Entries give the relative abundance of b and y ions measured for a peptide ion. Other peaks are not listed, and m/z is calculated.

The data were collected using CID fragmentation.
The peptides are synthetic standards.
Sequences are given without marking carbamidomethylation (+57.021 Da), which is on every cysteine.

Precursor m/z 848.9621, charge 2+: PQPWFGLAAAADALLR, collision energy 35
288.203 Th, 2 [y2]; 323.171 Th, 1 [b3];
401.287 Th, 1 [y3]; 472.324 Th, 9 [y4];
509.251 Th, 4 [b4]; 521.306 Th, 1 [y11++];
587.351 Th, 7 [y5]; 594.840 Th, 1 [y12++];
656.319 Th, 10 [b5]; 658.388 Th, 11 [y6];
687.880 Th, 1 [y13++]; 713.341 Th, 13 [b6];
729.425 Th, 15 [y7]; 736.406 Th, 100 [y14++];
800.436 Th, 24 [y15++]; 800.462 Th, 24 [y8];
826.425 Th, 10 [b7]; 871.500 Th, 24 [y9];
897.462 Th, 8 [b8]; 968.499 Th, 7 [b9];
984.584 Th, 5 [y10]; 1039.536 Th, 4 [b10];
1041.605 Th, 32 [y11]; 1110.573 Th, 3 [b11];
1188.674 Th, 21 [y12]; 1225.600 Th, 5 [b12];
1296.637 Th, 1 [b13]; 1374.753 Th, 3 [y13];
1409.721 Th, 2 [b14]; 1471.806 Th, 82 [y14];
1522.805 Th, 2 [b15]

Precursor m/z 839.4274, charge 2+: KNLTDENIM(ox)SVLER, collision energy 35
243.145 Th, 2 [b2]; 304.162 Th, 7 [y2];
356.229 Th, 7 [b3]; 408.198 Th, 1 [b7++];
417.246 Th, 33 [y3]; 432.236 Th, 1 [y7++];
457.277 Th, 6 [b4]; 489.258 Th, 1 [y8++];
516.314 Th, 13 [y4]; 538.258 Th, 3 [b9++];
572.304 Th, 51 [b5]; 581.774 Th, 1 [b10++];
603.346 Th, 42 [y5]; 611.293 Th, 3 [y10++];
631.308 Th, 3 [b11++]; 661.816 Th, 6 [y11++];
701.346 Th, 18 [b6]; 718.359 Th, 4 [y12++];
750.381 Th, 49 [y6]; 752.372 Th, 3 [b13++];
775.380 Th, 26 [y13++]; 815.389 Th, 10 [b7];
863.466 Th, 22 [y7]; 928.473 Th, 20 [b8];
977.508 Th, 50 [y8]; 1075.509 Th, 11 [b9];
1106.551 Th, 100 [y9]; 1162.541 Th, 3 [b10];
1221.578 Th, 55 [y10]; 1261.609 Th, 17 [b11];
1322.626 Th, 62 [y11]; 1374.693 Th, 8 [b12];
1435.710 Th, 40 [y12]; 1503.736 Th, 14 [b13];
1549.753 Th, 33 [y13]

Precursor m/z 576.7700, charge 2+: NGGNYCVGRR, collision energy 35
172.072 Th, 10 [b2]; 175.119 Th, 50 [y1];
229.093 Th, 22 [b3]; 324.174 Th, 10 [y5++];
331.220 Th, 18 [y2]; 343.136 Th, 22 [b4];
388.242 Th, 23 [y3]; 405.706 Th, 39 [y6++];
462.727 Th, 42 [y7++]; 487.310 Th, 34 [y4];
491.238 Th, 86 [y8++]; 506.199 Th, 27 [b5];
519.749 Th, 100 [y9++]; 647.341 Th, 24 [y5];
666.230 Th, 10 [b6]; 765.298 Th, 10 [b7];
810.404 Th, 9 [y6]; 822.320 Th, 4 [b8];
924.447 Th, 6 [y7]; 978.421 Th, 92 [b9];
981.468 Th, 5 [y8]; 1038.490 Th, 1 [y9]